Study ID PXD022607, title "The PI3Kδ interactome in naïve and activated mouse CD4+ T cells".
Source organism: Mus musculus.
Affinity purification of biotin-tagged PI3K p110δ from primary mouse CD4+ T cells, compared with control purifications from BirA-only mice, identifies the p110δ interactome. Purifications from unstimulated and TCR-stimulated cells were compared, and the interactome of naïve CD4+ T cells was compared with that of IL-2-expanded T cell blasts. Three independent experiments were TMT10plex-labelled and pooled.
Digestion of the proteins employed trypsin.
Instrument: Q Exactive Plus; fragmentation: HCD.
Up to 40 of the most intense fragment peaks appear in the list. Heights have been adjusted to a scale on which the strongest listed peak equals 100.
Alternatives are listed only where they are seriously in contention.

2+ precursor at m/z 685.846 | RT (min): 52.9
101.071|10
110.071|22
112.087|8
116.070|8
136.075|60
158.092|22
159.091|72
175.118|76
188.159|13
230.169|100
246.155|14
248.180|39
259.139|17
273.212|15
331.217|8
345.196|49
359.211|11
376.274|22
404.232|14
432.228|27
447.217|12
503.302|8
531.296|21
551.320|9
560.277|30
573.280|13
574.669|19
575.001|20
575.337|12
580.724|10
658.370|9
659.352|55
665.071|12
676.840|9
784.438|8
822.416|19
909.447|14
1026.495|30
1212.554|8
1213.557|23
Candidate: [+229.1629]-DSVQYSWTR
Assignment confidence: 99%
Modifications: a TMT 6/10/11-plex tag on the N-terminus; Matched intensity: 64%; Protein match: T-lymphocyte surface antigen Ly-9 (Ly9, Q01965); Taxon: Mus musculus
Identified fragments:
mz,ion
101.07,imm Q
112.09,imm R-NH3
136.08,imm Y
158.09,y1-NH3+
159.09,imm W
175.12,y1+
230.17,cleaved tag
259.14,y2-NH3+
345.20,b1+
404.23,a2+
432.23,b2+
503.30,a3+
531.30,b3+
659.35,b4+
676.84,p-H2O++
822.42,b5+
909.45,b6+
1026.50,y8+